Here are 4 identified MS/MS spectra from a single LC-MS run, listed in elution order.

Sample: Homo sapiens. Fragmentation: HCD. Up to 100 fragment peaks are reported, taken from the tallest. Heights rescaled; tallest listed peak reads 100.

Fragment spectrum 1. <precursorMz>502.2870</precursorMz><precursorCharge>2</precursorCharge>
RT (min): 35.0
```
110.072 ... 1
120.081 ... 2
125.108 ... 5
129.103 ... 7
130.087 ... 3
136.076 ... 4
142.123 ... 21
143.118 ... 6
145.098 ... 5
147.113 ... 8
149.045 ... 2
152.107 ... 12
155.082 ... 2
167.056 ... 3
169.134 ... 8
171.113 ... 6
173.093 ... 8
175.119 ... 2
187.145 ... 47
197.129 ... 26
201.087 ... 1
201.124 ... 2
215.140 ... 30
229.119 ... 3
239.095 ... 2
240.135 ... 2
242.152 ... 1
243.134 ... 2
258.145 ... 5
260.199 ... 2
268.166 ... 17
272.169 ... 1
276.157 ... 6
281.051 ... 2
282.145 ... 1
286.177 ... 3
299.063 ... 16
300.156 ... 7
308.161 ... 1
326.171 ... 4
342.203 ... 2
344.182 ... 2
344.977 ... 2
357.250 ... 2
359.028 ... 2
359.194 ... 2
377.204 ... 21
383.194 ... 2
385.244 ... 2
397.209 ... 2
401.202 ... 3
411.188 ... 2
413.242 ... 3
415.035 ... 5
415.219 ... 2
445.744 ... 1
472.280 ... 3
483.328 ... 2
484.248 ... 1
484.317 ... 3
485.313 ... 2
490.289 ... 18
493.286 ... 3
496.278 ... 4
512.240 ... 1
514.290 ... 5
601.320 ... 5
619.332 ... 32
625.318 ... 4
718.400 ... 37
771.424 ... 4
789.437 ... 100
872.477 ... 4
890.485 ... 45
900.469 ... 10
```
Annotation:
* 129.103 = y1-H2O+
* 130.087 = y1-NH3+
* 143.118 = int(AV-CO)
* 145.098 = int(TA-CO)
* 147.113 = y1+
* 155.082 = int(TA-H2O)
* 171.113 = int(AV)
* 173.093 = int(TA)
* 187.145 = a2+
* 197.129 = b2-H2O+
* 201.124 = int(VE-CO)
* 215.140 = b2+
* 229.119 = int(VE)
* 243.134 = int(EL)
* 258.145 = y2-H2O+
* 268.166 = b3-H2O+
* 276.157 = y2+
* 282.145 = int(AVE-H2O)
* 286.177 = b3+
* 300.156 = int(AVE)
* 326.171 = int(ELT-H2O)
* 342.203 = int(VEL)
* 344.182 = int(ELT)
* 357.250 = a4+
* 359.194 = y3-H2O+
* 377.204 = y3+
* 385.244 = b4+
* 401.202 = int(TAVE)
* 413.242 = int(AVEL)
* 445.744 = y8++
* 472.280 = y4-H2O+
* 490.289 = y4+
* 493.286 = precursor-H2O++
* 496.278 = b5-H2O+
* 514.290 = b5+
* 601.320 = y5-H2O+
* 619.332 = y5+
* 718.400 = y6+
* 771.424 = y7-H2O+
* 789.437 = y7+
* 872.477 = y8-H2O+
* 890.485 = y8+
Suggested sequence: LTAVELTEK (0.99)

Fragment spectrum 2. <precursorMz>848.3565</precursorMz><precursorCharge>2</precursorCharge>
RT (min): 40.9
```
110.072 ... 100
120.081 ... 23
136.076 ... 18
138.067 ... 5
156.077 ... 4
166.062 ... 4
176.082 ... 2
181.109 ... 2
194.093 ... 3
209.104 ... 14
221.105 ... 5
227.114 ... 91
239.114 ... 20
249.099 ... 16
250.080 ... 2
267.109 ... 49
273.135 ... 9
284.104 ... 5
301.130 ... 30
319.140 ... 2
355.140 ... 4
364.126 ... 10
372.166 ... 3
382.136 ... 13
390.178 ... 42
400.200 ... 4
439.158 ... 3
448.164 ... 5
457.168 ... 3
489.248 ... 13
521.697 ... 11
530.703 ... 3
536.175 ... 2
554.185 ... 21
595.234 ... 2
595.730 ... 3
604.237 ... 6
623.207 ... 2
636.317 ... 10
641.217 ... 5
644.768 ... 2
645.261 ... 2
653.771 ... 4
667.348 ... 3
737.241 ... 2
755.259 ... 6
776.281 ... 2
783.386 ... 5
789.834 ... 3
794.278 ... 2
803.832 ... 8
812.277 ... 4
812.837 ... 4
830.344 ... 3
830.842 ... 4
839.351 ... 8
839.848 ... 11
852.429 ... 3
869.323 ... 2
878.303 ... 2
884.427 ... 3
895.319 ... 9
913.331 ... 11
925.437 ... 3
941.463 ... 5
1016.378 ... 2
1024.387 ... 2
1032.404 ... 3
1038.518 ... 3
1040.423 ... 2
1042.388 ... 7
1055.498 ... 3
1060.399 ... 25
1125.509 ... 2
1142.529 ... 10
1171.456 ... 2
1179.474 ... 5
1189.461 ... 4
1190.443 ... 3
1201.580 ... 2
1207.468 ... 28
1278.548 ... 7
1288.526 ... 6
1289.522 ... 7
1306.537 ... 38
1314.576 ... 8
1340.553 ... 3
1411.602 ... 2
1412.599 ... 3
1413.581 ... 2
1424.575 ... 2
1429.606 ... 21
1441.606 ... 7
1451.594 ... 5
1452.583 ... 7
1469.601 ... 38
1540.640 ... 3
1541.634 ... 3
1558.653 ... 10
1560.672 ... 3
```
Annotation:
* 110.072 = imm(H)
* 120.081 = imm(F)
* 136.076 = imm(Y)
* 209.104 = y2-H2O+
* 227.114 = y2+
* 239.114 = a2+
* 249.099 = b2-H2O+
* 267.109 = b2+
* 273.135 = int(YH-CO)
* 301.130 = int(YH)
* 364.126 = b3-H2O+
* 372.166 = y3-H2O+
* 382.136 = b3+
* 390.178 = y3+
* 400.200 = int(VYH)
* 439.158 = b4+
* 448.164 = b9-H2O++
* 457.168 = b9++
* 489.248 = y4+
* 521.697 = b10-H2O++
* 530.703 = b10++
* 536.175 = b5-H2O+
* 554.185 = b5+
* 595.234 = b11-H2O++
* 595.730 = b11-H2O++ isotope
* 604.237 = b11++
* 623.207 = b6-H2O+
* 636.317 = y5+
* 641.217 = b6+
* 644.768 = b12-H2O++
* 645.261 = b12-NH3++
* 653.771 = b12++
* 755.259 = b7+
* 783.386 = y6+
* 794.278 = b8-H2O+
* 803.832 = b14++
* 812.277 = b8+
* 839.351 = precursor-H2O++
* 839.848 = precursor-NH3++
* 884.427 = y7+
* 895.319 = b9-H2O+
* 913.331 = b9+
* 1032.404 = a10+
* 1042.388 = b10-H2O+
* 1055.498 = y9+
* 1060.399 = b10+
* 1125.509 = y10-NH3+
* 1142.529 = y10+
* 1179.474 = a11+
* 1189.461 = b11-H2O+
* 1190.443 = b11-NH3+
* 1207.468 = b11+
* 1278.548 = a12+
* 1288.526 = b12-H2O+
* 1289.522 = b12-H2O+ isotope
* 1306.537 = b12+
* 1314.576 = y12+
* 1411.602 = y13-H2O+
* 1412.599 = y13-H2O+ isotope
* 1429.606 = y13+
* 1441.606 = a13+
* 1451.594 = b13-H2O+
* 1452.583 = b13-NH3+
* 1469.601 = b13+
* 1540.640 = y14-H2O+
* 1541.634 = y14-NH3+
* 1558.653 = y14+
Suggested sequence: HEDGDSNGTFFVYHA (0.99)

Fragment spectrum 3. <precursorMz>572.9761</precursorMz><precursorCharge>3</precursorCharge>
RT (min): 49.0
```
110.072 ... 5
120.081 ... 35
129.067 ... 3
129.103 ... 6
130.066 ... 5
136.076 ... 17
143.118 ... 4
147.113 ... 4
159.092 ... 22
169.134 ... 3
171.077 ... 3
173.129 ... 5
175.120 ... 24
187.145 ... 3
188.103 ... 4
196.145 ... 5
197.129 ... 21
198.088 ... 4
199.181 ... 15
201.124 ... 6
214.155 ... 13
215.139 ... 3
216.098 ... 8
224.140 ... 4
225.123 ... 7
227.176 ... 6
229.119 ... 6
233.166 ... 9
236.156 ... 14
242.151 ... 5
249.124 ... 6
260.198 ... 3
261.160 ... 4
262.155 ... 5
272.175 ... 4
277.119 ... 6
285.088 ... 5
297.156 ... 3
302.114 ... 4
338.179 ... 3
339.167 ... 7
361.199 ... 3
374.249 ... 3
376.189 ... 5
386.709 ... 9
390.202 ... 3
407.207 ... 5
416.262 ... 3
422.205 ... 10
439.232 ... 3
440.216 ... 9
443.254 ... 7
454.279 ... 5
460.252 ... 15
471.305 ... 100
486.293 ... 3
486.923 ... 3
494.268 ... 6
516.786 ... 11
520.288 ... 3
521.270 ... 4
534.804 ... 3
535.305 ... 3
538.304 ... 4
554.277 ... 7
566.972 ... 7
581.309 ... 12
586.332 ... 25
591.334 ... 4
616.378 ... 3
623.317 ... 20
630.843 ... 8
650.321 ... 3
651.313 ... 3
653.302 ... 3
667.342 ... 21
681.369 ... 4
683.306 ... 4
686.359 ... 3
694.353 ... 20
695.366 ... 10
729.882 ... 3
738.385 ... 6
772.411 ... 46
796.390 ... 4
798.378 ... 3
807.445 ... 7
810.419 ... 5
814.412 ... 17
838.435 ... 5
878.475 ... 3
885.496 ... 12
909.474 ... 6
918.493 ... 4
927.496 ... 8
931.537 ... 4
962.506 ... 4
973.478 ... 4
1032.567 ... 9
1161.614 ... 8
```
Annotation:
* 120.081 = imm(F)
* 159.092 = imm(W)
* 173.129 = int(TV-CO)
* 175.120 = y1+
* 188.103 = int(NT-CO)
* 198.088 = int(NT-H2O)
* 201.124 = int(TV)
* 214.155 = a2+
* 216.098 = int(NT)
* 224.140 = b2-H2O+
* 225.123 = b2-NH3+
* 229.119 = int(VE)
* 233.166 = int(FL-CO)
* 236.156 = y4++
* 242.151 = b2+
* 249.124 = int(EF-CO)
* 261.160 = int(FL)
* 277.119 = int(EF)
* 302.114 = int(WD)
* 339.167 = b3-NH3+
* 374.249 = y3+
* 376.189 = int(VEF)
* 386.709 = y6++
* 390.202 = int(EFL)
* 439.232 = b4-H2O+
* 440.216 = b4-NH3+
* 443.254 = y7++
* 454.279 = y4-NH3+
* 471.305 = y4+
* 516.786 = y8++
* 538.304 = b5-H2O+
* 566.972 = precursor-H2O+++
* 581.309 = y9++
* 586.332 = y5+
* 630.843 = y10++
* 667.342 = b6-H2O+
* 681.369 = y11++
* 729.882 = y12-NH3++
* 738.385 = y12++
* 772.411 = y6+
* 814.412 = b7-H2O+
* 885.496 = y7+
* 927.496 = b8-H2O+
* 1032.567 = y8+
* 1161.614 = y9+
Suggested sequence: QLNTVEFLWDPAKR (0.99)

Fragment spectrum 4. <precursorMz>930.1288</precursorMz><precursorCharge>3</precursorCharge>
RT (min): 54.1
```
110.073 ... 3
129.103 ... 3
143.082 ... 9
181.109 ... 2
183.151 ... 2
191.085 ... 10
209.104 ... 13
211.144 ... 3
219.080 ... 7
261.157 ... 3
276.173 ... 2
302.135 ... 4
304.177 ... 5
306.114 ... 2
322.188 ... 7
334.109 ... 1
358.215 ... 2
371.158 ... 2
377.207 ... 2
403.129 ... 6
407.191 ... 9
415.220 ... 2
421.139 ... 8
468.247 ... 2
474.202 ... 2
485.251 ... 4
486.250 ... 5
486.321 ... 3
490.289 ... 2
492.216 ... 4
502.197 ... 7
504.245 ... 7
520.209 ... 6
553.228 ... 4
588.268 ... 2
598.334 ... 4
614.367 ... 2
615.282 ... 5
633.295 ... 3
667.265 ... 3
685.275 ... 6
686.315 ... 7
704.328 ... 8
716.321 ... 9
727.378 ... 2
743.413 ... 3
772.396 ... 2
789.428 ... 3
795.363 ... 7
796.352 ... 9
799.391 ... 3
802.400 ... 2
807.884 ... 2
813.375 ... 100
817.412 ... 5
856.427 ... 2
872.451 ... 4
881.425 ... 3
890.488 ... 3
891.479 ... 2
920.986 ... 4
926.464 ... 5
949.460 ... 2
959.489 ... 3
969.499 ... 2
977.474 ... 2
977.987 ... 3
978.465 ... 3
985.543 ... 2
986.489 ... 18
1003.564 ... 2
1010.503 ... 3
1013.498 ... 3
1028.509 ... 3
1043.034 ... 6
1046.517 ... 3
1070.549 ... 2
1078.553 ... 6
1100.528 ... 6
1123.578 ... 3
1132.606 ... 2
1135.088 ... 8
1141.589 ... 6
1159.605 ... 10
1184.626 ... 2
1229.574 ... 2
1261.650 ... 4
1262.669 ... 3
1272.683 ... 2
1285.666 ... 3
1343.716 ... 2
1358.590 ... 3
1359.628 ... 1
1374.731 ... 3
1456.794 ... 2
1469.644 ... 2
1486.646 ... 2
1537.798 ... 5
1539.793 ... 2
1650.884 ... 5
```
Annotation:
* 129.103 = y1-H2O+
* 183.151 = int(LP-CO)
* 191.085 = a2+
* 211.144 = int(LP)
* 219.080 = b2+
* 261.157 = y2+
* 276.173 = int(FK)
* 302.135 = int(SDV)
* 306.114 = b3+
* 334.109 = int(MSD)
* 358.215 = int(PIF)
* 403.129 = b4-H2O+
* 407.191 = y7++
* 415.220 = int(SDVL)
* 421.139 = b4+
* 492.216 = a5+
* 502.197 = b5-H2O+
* 504.245 = y4+
* 520.209 = b5+
* 553.228 = int(PPDNE)
* 614.367 = int(PIFKQ)
* 615.282 = y11++
* 633.295 = b6+
* 686.315 = b7-H2O+
* 704.328 = b7+
* 716.321 = y6+
* 743.413 = int(PIFKQE)
* 795.363 = y7-H2O+
* 796.352 = y7-NH3+
* 799.391 = b8-H2O+
* 807.884 = y14++
* 813.375 = y7+
* 817.412 = b8+
* 881.425 = y15++
* 926.464 = y8+
* 977.474 = y17-H2O++
* 977.987 = y17-NH3++
* 986.489 = y17++
* 1013.498 = y9+
* 1028.509 = b19-NH3++
* 1043.034 = y18++
* 1078.553 = y19++
* 1100.528 = y10+
* 1135.088 = y20++
* 1184.626 = y21++
* 1229.574 = y11+
* 1285.666 = y23++
* 1358.590 = y12+
* 1469.644 = y13-NH3+
* 1486.646 = y13+
Suggested sequence: SMSDVLALPIFKQEESSLPPDNENK (0.99)